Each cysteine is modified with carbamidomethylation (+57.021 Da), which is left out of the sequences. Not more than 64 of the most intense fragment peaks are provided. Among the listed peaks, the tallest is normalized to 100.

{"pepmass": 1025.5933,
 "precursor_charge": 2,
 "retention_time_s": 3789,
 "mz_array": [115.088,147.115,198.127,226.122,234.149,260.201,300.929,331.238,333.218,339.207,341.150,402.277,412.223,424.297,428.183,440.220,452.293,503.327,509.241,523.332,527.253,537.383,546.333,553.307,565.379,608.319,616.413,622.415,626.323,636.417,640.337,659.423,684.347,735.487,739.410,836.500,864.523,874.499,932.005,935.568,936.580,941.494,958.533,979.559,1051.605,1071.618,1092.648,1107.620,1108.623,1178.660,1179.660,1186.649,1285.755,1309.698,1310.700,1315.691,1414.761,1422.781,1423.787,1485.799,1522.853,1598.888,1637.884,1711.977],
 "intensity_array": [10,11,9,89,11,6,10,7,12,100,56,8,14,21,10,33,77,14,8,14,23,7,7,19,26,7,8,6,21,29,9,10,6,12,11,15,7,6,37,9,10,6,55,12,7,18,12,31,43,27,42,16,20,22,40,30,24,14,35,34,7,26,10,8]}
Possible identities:
1. PQLIIAVEDLPSDLNVVSK, 99%
Modifications: none; Molecular formula: C92H156N22O30; Theoretical neutral mass: 2049.1358 Da; Precursor error: +17.7 ppm; Backbone bonds with an ion: 14 of 18; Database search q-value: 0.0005; Protein: D-alanine--D-alanyl carrier protein ligase (dltA, A0A1D2LZF9); Protein positions: 100-118; Organism: Brochothrix thermosphacta; Stretches of unproven order: P1-Q2, P11-D13, N15-V16
Ion assignments: y1 (147.115) | a2 (198.127) | b2 (226.122) | y2 (234.149) | y3 (333.218) | b3 (339.207) | a4 (424.297) | b4 (452.293) | internal-PSDLN (527.253) | a5 (537.383) | y5 (546.333) | b5 (565.379) | internal-PSDLNV (626.323) | b6 (636.417) | y6 (659.423) | b7 (735.487) | b8 (864.523) | y9 (958.533) | b9 (979.559) | y10 (1071.618) | b10 (1092.648) | y11 (1186.649) | y12 (1315.691) | y13 (1414.761) | y14 (1485.799) | y15 (1598.888) | y16 (1711.977)

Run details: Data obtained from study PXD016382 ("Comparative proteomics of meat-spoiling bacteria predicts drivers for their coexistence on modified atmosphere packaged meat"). Recorded for this sample: material: bacterial cells; medium: meat simulation medium; time: exponential growth phase. Peptides were generated by digestion with trypsin. The measurements used Q Exactive HF-X as the mass spectrometer and HCD for fragmentation.